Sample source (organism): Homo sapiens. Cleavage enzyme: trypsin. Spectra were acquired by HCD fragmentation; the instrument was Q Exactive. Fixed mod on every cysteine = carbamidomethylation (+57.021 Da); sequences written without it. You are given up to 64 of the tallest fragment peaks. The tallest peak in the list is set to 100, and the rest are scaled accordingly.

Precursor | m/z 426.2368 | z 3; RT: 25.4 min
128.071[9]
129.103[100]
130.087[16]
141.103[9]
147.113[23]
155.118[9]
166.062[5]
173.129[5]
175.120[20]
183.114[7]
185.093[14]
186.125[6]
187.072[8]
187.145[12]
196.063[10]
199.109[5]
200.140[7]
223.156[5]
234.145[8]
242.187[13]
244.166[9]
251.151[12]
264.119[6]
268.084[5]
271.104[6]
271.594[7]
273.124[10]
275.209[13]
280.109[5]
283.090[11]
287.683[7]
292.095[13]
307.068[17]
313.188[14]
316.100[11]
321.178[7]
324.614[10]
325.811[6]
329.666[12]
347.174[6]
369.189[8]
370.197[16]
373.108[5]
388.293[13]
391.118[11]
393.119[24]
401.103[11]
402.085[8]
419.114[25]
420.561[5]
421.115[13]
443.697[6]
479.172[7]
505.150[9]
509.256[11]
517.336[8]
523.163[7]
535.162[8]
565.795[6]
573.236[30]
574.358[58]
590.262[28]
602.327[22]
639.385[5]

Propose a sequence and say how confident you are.
KAM(+15.99)ENIGELKK, confident, 99%

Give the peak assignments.
y(1) at 147.113, y(2) at 275.209, y(3) at 388.293, y(4) at 517.336, y(5) at 574.358, y(5) 2+ at 287.683, b(2) at 200.140, b(3) at 347.174, b(5) at 590.262, b(10) 2+ at 565.795, y(1)-H2O at 129.103, y(1)-NH3 at 130.087, b(2)-NH3 at 183.114, b(5)-NH3 at 573.236, precursor-NH3 3+ at 420.561